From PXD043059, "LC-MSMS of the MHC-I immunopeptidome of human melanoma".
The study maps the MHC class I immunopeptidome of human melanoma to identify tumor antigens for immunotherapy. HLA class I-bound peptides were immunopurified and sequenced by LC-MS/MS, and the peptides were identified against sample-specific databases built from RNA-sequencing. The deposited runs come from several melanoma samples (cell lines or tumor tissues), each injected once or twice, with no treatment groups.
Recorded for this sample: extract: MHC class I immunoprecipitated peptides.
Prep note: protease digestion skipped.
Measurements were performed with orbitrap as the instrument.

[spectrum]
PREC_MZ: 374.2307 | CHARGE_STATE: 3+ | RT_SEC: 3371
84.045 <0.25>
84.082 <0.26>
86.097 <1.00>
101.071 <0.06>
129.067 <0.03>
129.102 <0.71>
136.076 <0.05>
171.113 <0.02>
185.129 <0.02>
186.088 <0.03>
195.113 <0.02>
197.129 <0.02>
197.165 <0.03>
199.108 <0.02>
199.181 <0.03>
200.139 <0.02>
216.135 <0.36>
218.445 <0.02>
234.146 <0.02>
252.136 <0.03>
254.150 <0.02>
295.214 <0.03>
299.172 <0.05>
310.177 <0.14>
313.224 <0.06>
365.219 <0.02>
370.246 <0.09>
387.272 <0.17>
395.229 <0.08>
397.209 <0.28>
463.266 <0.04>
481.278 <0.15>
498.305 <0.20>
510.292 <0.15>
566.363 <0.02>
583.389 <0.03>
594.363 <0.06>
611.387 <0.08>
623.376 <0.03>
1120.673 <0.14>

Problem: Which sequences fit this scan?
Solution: {"KALGQLISKY": "firm"}

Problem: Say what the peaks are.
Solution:
| m/z | ion |
|---|---|
| 84.045 | Imm-Q-17 |
| 84.082 | Imm-K-17 |
| 86.097 | Imm-L/I |
| 101.071 | Imm-Q |
| 136.076 | Imm-Y |
| 171.113 | int LG |
| 185.129 | int AL |
| 186.088 | int GQ |
| 199.108 | y3^2 |
| 200.139 | b2 |
| 216.135 | int SK |
| 295.214 | b3-18 |
| 299.172 | int LGQ |
| 310.177 | y2 |
| 313.224 | b3 |
| 370.246 | b4 |
| 397.209 | y3 |
| 481.278 | b5-17 |
| 498.305 | b5 |
| 510.292 | y4 |
| 583.389 | a6 |
| 594.363 | b6-17 |
| 611.387 | b6 |
| 623.376 | y5 |
| 1120.673 | precursor |

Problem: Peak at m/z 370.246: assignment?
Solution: The ion b4 gives the peak at m/z 370.246; it corresponds to the first 4 residues (KALG), charge 1+.

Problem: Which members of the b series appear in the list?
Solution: b2, b3, b4, b5 and b6.